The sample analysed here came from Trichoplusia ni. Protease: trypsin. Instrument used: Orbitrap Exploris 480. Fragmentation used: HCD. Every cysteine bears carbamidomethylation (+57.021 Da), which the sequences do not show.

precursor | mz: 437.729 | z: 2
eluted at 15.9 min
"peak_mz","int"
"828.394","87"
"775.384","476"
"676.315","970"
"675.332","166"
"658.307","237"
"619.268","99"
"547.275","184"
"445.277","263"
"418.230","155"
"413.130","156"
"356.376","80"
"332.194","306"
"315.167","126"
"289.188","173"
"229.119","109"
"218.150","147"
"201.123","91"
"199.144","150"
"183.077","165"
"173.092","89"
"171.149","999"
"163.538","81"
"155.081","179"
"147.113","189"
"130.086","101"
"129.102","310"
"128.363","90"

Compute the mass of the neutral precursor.
Multiplying (m/z − 1.00728) by 2 gives a neutral mass of 873.443 Da.

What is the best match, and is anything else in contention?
{"VVEEEAAK": "99%"}

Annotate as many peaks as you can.
mz,ion
129.102,y1-H2O
130.086,y1-NH3
147.113,y1
171.149,a2
199.144,b2
201.123,y2-NH3
218.150,y2
229.119,VE internal
289.188,y3
418.230,y4
547.275,y5
658.307,y6-H2O
676.315,y6
775.384,y7

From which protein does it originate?
LOW QUALITY PROTEIN: UPF0430 protein CG31712-like (LOC113501439, A0A7E5WCC1), residues 107 to 114; the same sequence is also encoded elsewhere (other genes: 1).

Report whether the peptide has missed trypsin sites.
None present.

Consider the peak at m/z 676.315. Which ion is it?
The ion y6 gives the peak at m/z 676.315; it corresponds to the last 6 residues (EEEAAK), charge 1+.